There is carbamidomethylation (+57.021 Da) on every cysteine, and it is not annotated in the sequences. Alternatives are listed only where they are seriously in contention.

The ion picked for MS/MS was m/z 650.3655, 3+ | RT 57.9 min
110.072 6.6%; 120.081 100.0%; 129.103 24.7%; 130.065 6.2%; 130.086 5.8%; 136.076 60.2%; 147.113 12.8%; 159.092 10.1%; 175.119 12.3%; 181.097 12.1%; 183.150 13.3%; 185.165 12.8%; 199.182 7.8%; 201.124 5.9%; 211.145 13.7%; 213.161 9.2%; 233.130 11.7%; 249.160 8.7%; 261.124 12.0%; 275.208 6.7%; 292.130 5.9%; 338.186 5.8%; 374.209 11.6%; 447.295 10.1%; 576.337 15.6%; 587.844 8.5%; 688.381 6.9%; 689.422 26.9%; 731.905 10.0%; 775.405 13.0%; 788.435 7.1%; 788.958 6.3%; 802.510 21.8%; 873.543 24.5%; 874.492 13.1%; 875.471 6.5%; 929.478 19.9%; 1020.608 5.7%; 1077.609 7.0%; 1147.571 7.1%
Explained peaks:
m/z 120.081: F immonium
m/z 136.076: Y immonium
m/z 689.422: y6
m/z 129.103: y1-H2O
m/z 873.543: y8
m/z 802.510: y7
m/z 929.478: b10
m/z 576.337: y5
m/z 211.145: b2
m/z 183.150: a2
m/z 775.405: b8
m/z 147.113: y1
m/z 261.124: int PY
m/z 233.130: int PY-CO
m/z 374.209: b3
m/z 447.295: y4
m/z 731.905: y15^2
m/z 587.844: y11^2
m/z 1147.571: b12
m/z 788.435: y16^2
m/z 1077.609: y10
m/z 688.381: y14^2
m/z 275.208: y2
m/z 201.124: int LS
m/z 130.086: y1-NH3
m/z 1020.608: y9
Sequence: LPYLSSGGPGFALLETAKK (99%)
Modified residues: none; Chemical formula: C91H145N21O26; Calculated monoisotopic mass: 1948.0670 Da; Explained intensity: 79%; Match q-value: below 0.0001; Neutral mass: 1948.075 Da

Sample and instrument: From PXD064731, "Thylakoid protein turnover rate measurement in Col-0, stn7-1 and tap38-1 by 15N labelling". Sample species: Arabidopsis thaliana. The sample: strain: Col-0; genotype: wild type; treatment: 15N metabolic labelling. Proteins were cut into peptides with trypsin. The instrument in this experiment was Orbitrap Exploris 240; ions were fragmented by HCD.